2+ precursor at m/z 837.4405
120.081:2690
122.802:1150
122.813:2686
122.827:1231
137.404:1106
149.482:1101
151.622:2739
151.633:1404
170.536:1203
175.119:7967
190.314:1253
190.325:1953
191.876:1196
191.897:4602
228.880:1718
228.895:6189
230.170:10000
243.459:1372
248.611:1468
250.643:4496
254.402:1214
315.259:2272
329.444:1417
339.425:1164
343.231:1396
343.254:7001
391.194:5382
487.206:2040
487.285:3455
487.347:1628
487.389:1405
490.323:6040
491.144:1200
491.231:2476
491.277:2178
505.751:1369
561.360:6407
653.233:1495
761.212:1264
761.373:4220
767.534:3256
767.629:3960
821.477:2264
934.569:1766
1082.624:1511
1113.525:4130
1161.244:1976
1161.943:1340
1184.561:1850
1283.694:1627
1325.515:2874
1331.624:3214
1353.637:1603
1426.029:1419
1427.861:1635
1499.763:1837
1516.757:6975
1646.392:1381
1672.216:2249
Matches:
  [+229.1629]-LFAPYIFSDTDR (prob. 99%)
Formula: C76[13C]4H117N16[15N]O22
Theoretical neutral mass: 1672.8664 Da
Precursor mass error: +0.1 ppm
Intensity explained: 40%
Bond coverage: 7 of 11
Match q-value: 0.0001
Source protein: Glycosyl transferase (E6L36_09465, A0A508YWC1)
Residues: 95-106
Precursor neutral mass: 1672.866 Da
Stretches of unproven order: P4-Y5, F7-D9, T10-D11
Peak annotations: 175.119 is y1 | 391.194 is y3 | 1113.525 is y9 | 1184.561 is y10 | 1331.624 is y11 | 343.254 is b1 | 490.323 is b2 | 561.360 is b3 | 821.477 is b5 | 934.569 is b6 | 1283.694 is b9 | 1499.763 is b11 | 315.259 is a1 | 120.081 is imm(F) | 230.170 is cleaved tag

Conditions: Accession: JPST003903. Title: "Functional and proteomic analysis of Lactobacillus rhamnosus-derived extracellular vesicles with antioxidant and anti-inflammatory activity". Source species: Lacticaseibacillus rhamnosus. The sample: strain: BS-Pro-8 (KCTC 15876BP); material: bacterial vesicles (extracellular vesicles and cell-derived vesicles, pooled); method: TMT 6-plex, nano-LC C18, Orbitrap Exploris 480; tmt channels: extracellular vesicles and cell-derived vesicles. Peptides were generated by digestion with trypsin. Which fragmentation method? HCD.